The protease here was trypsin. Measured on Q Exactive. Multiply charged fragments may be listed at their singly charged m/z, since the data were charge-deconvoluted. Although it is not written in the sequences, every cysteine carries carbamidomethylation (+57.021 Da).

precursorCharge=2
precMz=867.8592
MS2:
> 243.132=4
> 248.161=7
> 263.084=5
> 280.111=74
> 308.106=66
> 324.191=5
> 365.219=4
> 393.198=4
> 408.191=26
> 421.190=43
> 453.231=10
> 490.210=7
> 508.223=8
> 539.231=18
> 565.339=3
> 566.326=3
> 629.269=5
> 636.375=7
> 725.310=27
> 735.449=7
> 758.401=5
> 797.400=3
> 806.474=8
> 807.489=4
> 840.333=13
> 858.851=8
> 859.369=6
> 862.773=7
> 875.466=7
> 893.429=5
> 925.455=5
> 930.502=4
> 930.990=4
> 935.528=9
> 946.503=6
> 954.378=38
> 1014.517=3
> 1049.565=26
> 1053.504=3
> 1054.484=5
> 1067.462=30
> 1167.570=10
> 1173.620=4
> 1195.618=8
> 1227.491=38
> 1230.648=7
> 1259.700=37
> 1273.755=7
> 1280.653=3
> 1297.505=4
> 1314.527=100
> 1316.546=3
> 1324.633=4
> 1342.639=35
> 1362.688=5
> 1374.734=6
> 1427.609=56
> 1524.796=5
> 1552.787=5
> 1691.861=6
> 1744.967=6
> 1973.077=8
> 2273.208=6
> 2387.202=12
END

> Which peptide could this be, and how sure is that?
CFLSCLNDWMCTK (confidence 99%)

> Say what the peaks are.
mz,ion
248.161,y2
280.111,a2
308.106,b2
393.198,a3
408.191,y3
421.190,b3
490.210,b4-H2O
508.223,b4
539.231,y4
725.310,y5
840.333,y6
858.851,prec-H2O++
954.378,y7
1067.462,y8
1227.491,y9
1297.505,y10-NH3
1314.527,y10
1427.609,y11